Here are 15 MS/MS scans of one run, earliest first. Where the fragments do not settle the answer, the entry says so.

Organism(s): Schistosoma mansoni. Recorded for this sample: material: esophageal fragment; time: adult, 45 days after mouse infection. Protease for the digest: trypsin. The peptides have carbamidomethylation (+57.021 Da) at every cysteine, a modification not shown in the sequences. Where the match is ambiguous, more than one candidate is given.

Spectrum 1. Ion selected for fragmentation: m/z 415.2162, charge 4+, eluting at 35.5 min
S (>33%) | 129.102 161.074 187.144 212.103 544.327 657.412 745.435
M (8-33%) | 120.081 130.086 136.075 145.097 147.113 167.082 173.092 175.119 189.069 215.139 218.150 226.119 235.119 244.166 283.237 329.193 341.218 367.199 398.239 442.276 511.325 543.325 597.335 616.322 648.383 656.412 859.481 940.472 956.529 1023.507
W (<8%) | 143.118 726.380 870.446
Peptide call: TILDKM(ox)DVEHEIAK (0.90)
Ions assigned:
y1-H2O 129.102
y1-NH3 130.086
y1 147.113
a2 187.144
b2 215.139
y2 218.150
y5 597.335
y6 726.380
y8 940.472
y9-CH4SO 1023.507
Another precursor seems to contribute: GMVPNPHLGPPK, charge 3, m/z 415.23; its peaks: b2 189.069, y2 244.166, y3 341.218, y4 398.239, y5 511.325, y6 648.383, y7 745.435, y8 859.481, y9 956.529

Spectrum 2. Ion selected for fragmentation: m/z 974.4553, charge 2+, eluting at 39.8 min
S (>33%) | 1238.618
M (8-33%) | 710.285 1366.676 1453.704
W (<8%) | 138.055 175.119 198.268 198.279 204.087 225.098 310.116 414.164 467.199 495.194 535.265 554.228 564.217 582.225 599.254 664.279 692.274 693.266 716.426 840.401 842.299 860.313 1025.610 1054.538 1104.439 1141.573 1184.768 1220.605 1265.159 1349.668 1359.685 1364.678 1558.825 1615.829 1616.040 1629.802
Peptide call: GQGDHSQPSTLSFATCVR (0.90)
Ions assigned:
y1 175.119
b3-H2O 225.098
int GDH 310.116
a5 467.199
b5 495.194
y4 535.265
a6 554.228
b6-H2O 564.217
b6 582.225
b7-H2O 692.274
b7 710.285
y7 840.401
y9 1054.538
y10 1141.573
y11-H2O 1220.605
y11 1238.618
y12 1366.676
y13 1453.704

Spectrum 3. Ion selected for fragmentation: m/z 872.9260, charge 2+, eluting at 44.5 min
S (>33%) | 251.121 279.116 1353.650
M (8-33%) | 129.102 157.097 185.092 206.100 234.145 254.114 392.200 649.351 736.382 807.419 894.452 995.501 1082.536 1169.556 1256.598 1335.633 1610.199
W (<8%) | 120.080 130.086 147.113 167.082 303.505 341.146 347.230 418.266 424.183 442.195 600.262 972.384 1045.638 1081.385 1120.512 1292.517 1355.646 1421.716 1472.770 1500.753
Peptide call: MFLPSSSTSASGSSALSK (0.99)
Ions assigned:
imm. F 120.080
y1-H2O 129.102
y1-NH3 130.086
y1 147.113
int PS-CO 157.097
int PS-H2O 167.082
int PS 185.092
y2 234.145
a2 251.121
b2 279.116
y3 347.230
b3 392.200
y4 418.266
y7 649.351
y8 736.382
y9 807.419
y10 894.452
y11 995.501
y12 1082.536
y13 1169.556
y14 1256.598
y15-H2O 1335.633
y15 1353.650

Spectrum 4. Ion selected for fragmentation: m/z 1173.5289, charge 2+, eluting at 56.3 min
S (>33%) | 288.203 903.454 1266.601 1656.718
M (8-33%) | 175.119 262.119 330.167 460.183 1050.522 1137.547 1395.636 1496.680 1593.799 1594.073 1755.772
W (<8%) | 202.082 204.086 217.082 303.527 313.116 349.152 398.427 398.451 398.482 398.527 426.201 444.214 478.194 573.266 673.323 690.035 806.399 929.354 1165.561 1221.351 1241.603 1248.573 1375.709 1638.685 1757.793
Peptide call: FNSELVCTEESFPTNSTDLR (0.99)
Ions assigned:
y1 175.119
int NS 202.082
int SE 217.082
b2 262.119
y2 288.203
int SEL 330.167
b3 349.152
b4-H2O 460.183
b4 478.194
b5-H2O 573.266
b6-NH3 673.323
y7 806.399
y8 903.454
y9 1050.522
y10 1137.547
y11-H2O 1248.573
y11 1266.601
y12 1395.636
y13 1496.680
y14 1656.718
b15 1755.772

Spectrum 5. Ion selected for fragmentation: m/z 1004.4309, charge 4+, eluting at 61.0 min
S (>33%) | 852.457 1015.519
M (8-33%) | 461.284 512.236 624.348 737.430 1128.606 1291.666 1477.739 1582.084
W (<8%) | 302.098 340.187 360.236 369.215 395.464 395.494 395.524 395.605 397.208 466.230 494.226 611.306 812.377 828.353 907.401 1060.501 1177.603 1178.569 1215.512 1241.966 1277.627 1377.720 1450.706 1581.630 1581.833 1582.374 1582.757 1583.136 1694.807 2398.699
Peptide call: LEPLGEDVGCGGCLGDKCDECSEGEYIYDIYTGKR (0.90)
Ions assigned:
int GED 302.098
b3 340.187
y3 360.236
y6^2 369.215
int EPLG 397.208
y4 461.284
int PLGED 512.236
int PLGEDV 611.306
y5 624.348
y6 737.430
y7 852.457
y8 1015.519
y9 1128.606
y10 1291.666
y12 1477.739

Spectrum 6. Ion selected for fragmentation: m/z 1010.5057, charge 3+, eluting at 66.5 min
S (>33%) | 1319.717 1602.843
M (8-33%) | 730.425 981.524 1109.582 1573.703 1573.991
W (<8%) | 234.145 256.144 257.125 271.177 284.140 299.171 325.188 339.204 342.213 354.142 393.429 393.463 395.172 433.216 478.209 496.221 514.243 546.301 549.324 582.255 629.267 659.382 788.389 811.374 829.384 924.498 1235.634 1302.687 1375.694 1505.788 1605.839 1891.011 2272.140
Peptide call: GGAIADNPSGGGWSSLPWPIQGGHALINGSR (0.90)
Ions assigned:
int PW-CO 256.144
a4 271.177
int PW 284.140
b4 299.171
int PIQ 339.204
y4 433.216
y5 546.301
b7-NH3 582.255
y6 659.382
y7 730.425
y9 924.498
y10 981.524
y11 1109.582
y13-NH3 1302.687
y13 1319.717
b29-H2O^2 1375.694
y14 1505.788
y15 1602.843

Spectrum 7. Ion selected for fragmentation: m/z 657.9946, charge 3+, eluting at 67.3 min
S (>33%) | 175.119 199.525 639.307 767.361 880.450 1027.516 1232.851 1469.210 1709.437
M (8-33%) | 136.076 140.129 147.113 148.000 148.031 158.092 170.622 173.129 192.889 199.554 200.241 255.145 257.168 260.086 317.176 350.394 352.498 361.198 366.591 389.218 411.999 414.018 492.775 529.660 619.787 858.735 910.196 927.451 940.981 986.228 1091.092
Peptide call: KTNLTDNSAFLQFMWR (0.90)
Ions assigned:
y1-NH3 158.092
y1 175.119
y2 361.198
int FLQ 389.218
y4 639.307
y5 767.361
y6 880.450
b9-H2O 927.451
y7 1027.516

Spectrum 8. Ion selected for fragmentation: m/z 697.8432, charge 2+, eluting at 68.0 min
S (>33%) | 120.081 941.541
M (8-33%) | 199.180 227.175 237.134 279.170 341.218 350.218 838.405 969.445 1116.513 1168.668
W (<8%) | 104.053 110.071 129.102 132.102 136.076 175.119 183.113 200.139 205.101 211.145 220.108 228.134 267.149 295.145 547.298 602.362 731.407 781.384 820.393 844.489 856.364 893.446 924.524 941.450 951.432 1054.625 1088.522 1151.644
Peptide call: VHISQTDGMFFL (0.99)
Ions assigned:
imm. M 104.053
imm. H 110.071
imm. F 120.081
y1 132.102
b2 237.134
int FF-CO 267.149
y2 279.170
int FF 295.145
b3 350.218
b5-H2O 547.298
b7 781.384
b8-H2O 820.393
b8 838.405
a9 941.450
b9-H2O 951.432
b9 969.445
a10 1088.522
b10 1116.513
Another precursor seems to contribute: LINLPLELSNIR, charge 2, m/z 697.92; its peaks: y1 175.119, b2 227.175, b3 341.218, y5 602.362, y6 731.407, y7 844.489, y8 941.541, y9 1054.625, y10 1168.668

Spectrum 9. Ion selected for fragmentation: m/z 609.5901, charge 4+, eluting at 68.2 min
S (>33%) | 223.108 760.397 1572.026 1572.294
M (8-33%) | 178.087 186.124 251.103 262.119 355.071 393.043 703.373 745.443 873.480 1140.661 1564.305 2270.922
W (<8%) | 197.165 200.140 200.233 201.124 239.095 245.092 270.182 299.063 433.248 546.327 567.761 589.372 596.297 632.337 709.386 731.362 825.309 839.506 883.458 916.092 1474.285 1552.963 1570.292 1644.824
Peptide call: SYFNVDNIRVLKILGAGVNQSK (0.60)
Ions assigned:
a2 223.108
b2 251.103
b10-NH3^2 596.297
y6 632.337
y7 703.373
y8 760.397
y9 873.480

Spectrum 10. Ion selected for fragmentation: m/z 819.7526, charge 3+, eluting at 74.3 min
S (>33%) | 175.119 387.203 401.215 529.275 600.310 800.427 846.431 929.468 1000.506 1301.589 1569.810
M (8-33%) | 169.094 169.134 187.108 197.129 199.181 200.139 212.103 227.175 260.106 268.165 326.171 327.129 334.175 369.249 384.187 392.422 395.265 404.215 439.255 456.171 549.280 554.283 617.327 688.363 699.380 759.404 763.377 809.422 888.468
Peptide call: ILLSVVSMLAEPNDESAANVDAAK (0.90)
Ions assigned:
a2 199.181
y2-H2O 200.139
b2 227.175
int PND 327.129
y4 404.215
int EPND 456.171
y6 617.327
y7 688.363
y8 759.404
y9 846.431
y13 1301.589

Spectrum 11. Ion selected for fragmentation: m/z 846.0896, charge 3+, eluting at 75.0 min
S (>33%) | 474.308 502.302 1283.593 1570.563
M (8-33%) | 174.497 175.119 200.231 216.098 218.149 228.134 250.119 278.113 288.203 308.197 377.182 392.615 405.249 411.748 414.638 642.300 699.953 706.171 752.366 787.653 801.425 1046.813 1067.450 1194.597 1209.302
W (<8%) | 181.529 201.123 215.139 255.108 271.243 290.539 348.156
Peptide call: NYVFDIPPPPIPPTEMYSPYAK (0.60)
Ions assigned:
y2-NH3 201.123
y2 218.149
a2 250.119
b2 278.113
int IPP 308.197
int YSP 348.156
b3 377.182
int IPPP 405.249
int PPPPI 502.302
y11^2 642.300
b6 752.366
y11 1283.593

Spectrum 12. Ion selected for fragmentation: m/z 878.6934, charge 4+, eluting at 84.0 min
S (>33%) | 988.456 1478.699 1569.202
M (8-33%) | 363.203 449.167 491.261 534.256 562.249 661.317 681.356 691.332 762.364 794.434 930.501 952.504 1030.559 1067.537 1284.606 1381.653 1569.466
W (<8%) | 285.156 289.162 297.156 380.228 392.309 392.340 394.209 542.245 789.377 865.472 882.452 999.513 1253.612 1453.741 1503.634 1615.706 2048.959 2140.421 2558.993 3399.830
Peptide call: AFDDIVQPIISSLYQQSGAPPPAQPETERDEL (0.90)
Ions assigned:
int PAQ 297.156
int APPP 363.203
int PPAQ 394.209
b4 449.167
int PPPAQ 491.261
a5 534.256
b5 562.249
b6 661.317
y12^2 691.332
y6 762.364
b7 789.377
y8 988.456
b9 999.513
y11 1284.606
y12 1381.653
y13 1478.699

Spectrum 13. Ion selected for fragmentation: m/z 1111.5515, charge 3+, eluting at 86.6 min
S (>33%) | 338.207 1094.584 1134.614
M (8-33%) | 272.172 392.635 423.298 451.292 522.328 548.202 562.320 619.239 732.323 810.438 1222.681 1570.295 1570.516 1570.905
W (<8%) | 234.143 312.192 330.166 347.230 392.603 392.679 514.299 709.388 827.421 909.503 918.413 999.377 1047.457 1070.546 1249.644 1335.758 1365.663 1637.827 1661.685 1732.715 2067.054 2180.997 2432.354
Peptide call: QILLASFDQAIHTTNWEDDPQVTFTNLSK (0.90)
Ions assigned:
y2 234.143
b3-NH3 338.207
y3 347.230
b4-NH3 451.292
b5-NH3 522.328
y5 562.320
y6 709.388
y7 810.438
y8 909.503
b10-NH3 1070.546
y10 1134.614
y11 1249.644

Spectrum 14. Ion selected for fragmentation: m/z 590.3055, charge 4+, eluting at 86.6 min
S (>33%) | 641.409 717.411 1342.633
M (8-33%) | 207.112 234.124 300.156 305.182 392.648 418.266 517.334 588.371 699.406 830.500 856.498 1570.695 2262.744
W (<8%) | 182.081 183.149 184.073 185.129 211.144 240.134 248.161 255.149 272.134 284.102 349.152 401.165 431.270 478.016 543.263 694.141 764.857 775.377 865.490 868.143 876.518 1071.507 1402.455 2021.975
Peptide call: RDRDQEQSVLDWIEAVLGTK (0.99)
Ions assigned:
y2 248.161
b2 272.134
int EAV 300.156
y3 305.182
y4 418.266
y5 517.334
b4 543.263
y6 588.371
y7-H2O 699.406
y7 717.411
b12^2 764.857
y8 830.500
b11 1342.633

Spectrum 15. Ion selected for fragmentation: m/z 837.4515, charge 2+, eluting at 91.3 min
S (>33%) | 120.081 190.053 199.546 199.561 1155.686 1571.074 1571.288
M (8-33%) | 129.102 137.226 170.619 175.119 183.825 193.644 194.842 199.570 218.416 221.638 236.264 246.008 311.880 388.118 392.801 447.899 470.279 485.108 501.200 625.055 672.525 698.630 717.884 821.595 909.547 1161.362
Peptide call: (ac)-M(ox)DTIFVNLLSPLPR (0.90)
Ions assigned:
imm. F 120.081
y1 175.119
b1 190.053
b3-H2O 388.118
b4-H2O 501.200
y8 909.547
y10 1155.686